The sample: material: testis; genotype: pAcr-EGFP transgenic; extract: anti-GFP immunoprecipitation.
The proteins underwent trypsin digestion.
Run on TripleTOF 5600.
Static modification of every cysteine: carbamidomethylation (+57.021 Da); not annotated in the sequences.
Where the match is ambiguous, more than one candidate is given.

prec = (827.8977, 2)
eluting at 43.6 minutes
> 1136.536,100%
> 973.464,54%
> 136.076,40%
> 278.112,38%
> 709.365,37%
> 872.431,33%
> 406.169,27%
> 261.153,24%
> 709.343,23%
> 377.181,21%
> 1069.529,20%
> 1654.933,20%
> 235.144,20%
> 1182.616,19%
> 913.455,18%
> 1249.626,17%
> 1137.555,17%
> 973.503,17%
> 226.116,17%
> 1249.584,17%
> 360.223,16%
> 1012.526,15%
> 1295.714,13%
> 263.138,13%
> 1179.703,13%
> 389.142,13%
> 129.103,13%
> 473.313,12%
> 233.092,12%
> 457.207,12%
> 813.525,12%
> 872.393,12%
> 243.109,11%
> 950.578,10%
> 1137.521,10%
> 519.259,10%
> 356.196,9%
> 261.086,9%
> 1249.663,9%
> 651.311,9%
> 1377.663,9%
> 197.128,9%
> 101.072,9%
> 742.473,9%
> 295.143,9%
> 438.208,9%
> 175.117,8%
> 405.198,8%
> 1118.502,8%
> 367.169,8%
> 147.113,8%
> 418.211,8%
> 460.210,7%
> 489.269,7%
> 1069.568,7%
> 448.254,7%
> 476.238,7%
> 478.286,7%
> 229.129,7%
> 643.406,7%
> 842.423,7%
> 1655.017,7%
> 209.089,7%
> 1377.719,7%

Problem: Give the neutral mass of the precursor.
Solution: With 1.00728 as the proton mass, (m/z − 1.00728) × 2 = 1653.781 Da.

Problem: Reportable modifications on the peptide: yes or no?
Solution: No reportable modification.

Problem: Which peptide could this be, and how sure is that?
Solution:
  YNQLYTYGYGSVAR (99%)

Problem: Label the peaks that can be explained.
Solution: 175.12 (y1 +R); 489.27 (y5); 709.37 (y7 +GY); 872.43 (y8 +Y); 973.46 (y9 +T); 1136.54 (y10 +Y); 1249.63 (y11 +L); 1377.66 (y12 +Q); 278.11 (b2 +YN); 406.17 (b3 +Q); 519.26 (b4 +L); 229.13 (y2-NH3); 261.09 (b2-NH3); 389.14 (b3-NH3); 243.11 (internal NQ); 101.07 (immonium Q); 136.08 (immonium Y)